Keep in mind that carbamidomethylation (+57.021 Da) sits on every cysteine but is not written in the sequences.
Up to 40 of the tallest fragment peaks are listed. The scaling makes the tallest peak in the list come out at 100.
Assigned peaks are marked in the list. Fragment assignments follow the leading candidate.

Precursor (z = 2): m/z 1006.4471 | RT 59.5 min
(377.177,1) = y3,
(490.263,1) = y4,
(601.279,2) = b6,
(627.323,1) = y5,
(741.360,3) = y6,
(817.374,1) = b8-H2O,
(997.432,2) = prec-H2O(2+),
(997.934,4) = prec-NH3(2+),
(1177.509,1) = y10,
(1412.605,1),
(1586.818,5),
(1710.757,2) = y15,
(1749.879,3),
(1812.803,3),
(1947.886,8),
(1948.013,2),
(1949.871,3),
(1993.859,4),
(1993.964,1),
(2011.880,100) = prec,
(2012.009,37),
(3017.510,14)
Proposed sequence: AETGLESFTM(+15.99)GMNHLSDR
Est. probability: 0.50
Other possibilities: AETGLESFTMGM(+15.99)NHLSDR - 0.40
Localization is not certain.
From protein: Cathepsin propeptide inhibitor domain-containing protein (A0A674F6Q9)
Position in protein: 50-67
Observed mass: 2010.880 Da

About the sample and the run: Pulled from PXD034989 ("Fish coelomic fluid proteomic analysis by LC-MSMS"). Enzyme used for proteolysis: trypsin. MS instrument: timsTOF Pro.